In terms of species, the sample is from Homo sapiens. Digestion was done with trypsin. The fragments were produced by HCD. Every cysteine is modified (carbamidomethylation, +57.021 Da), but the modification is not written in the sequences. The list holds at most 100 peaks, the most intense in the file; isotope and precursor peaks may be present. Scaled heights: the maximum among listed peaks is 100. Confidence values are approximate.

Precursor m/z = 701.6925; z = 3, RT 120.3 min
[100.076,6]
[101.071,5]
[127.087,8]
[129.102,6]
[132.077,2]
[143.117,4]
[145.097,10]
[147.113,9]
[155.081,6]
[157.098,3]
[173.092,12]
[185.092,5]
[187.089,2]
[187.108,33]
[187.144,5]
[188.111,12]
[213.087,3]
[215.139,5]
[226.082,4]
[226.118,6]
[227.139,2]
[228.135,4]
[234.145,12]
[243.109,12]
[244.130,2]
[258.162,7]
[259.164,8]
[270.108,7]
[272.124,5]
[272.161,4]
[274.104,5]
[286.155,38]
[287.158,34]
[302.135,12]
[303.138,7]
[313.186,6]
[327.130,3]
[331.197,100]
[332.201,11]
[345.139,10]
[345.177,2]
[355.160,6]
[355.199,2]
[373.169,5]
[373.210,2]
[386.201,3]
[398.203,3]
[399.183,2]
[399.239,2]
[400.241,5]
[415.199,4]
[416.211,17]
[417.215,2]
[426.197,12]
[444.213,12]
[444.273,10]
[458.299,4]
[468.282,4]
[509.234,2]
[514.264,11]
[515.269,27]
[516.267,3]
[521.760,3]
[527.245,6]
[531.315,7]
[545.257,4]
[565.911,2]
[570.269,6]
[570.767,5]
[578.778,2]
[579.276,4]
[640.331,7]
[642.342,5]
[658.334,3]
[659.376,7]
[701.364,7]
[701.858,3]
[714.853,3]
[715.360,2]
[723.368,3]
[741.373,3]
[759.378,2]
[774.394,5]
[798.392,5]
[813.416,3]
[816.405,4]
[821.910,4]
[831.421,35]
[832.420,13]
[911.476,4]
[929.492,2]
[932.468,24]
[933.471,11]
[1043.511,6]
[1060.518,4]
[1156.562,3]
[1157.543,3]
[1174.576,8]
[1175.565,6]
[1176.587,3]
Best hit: ATDGVTLTGINQTGDQSLPSK
Confidence in the match: 0.99
Runners-up: none found
Formula: C87H147N25O35; Precursor error: +3.1 ppm; From protein: Protein kinase C and casein kinase substrate in neurons protein 2 (PACSIN2, Q9UNF0); Protein positions: 320-340; Protein's organism: Homo sapiens; Observed mass: 2102.056 Da; Residues whose order the peaks leave open: A1-T2, D3-G4
Ions assigned: 101.071 immonium Q | 129.102 y1-H2O | 145.097 a2 | 147.113 y1 | 155.081 b2-H2O | 157.098 y3-H2O++ | 173.092 b2 | 185.092 int PS | 187.144 int TL-CO | 215.139 int TL | 228.135 int IN | 234.145 y2 | 243.109 int NQ | 270.108 b3-H2O | 272.124 int DGV | 272.161 int LTG | 274.104 int TDG | 313.186 y3-H2O | 327.130 b4-H2O | 331.197 y3 | 332.201 y3 isotope | 345.139 b4 | 373.169 int TDGV | 373.210 int TLTG | 386.201 int TGIN | 416.211 y8++ | 426.197 b5-H2O | 444.213 b5 | 444.273 y4 | 521.760 y10-H2O++ | 527.245 b6-H2O | 531.315 y5 | 545.257 b6 | 578.778 y11-H2O++ | 579.276 y11-NH3++ | 640.331 b7-H2O | 642.342 y6-NH3 | 658.334 b7 | 659.376 y6 | 714.853 y14-NH3++ | 715.360 y14-NH3++ isotope | 723.368 y14++ | 741.373 b8-H2O | 759.378 b8 | 774.394 y7 | 798.392 b9-H2O | 813.416 y8-H2O | 816.405 b9 | 821.910 y16-NH3++ | 831.421 y8 | 832.420 y8 isotope | 911.476 b10-H2O | 929.492 b10 | 932.468 y9 | 933.471 y9 isotope | 1043.511 y10-NH3 | 1060.518 y10 | 1156.562 y11-H2O | 1157.543 y11-NH3 | 1174.576 y11